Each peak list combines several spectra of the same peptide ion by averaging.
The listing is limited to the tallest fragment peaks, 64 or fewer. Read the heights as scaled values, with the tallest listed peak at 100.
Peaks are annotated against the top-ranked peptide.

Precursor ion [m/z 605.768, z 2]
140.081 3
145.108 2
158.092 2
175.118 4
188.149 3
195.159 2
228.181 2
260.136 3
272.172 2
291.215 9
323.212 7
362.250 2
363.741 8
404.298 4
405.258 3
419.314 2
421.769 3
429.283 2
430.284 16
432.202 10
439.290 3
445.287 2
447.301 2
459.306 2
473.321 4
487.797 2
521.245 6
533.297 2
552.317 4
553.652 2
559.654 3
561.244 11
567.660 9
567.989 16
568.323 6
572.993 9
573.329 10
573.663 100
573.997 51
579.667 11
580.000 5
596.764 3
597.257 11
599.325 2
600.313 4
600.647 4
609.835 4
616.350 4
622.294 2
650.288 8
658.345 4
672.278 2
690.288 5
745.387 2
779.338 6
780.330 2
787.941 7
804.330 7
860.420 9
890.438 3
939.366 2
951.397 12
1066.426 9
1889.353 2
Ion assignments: 175.118 y1 +R | 272.172 y2 +P | 432.202 y3 +C[+57.0215] | 561.244 y4 +E | 690.288 y5 +E | 804.330 y6 +N | 951.397 y7 +F | 260.136 b1 +[+144.1021]-D | 521.245 b3 +FN | 650.288 b4 +E | 779.338 b5 +E | 939.366 b6 +C[+57.0215] | 158.092 y1-NH3 | 672.278 y5-H2O | 622.294 a4 | 596.764 precursor-H2O 2+ | 597.257 precursor-NH3 2+ | 145.108 intact tag | 780.330 b5 iso1
Best candidate: [+144.1021]-DFNEEC[+57.0215]PR (99%)
Monoisotopic mass: 1209.5206 Da
Explained intensity: 22%
Residues the ladder does not order: none

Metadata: Sampled organism(s): Plasmodium falciparum. Ion dissociation was performed by HCD.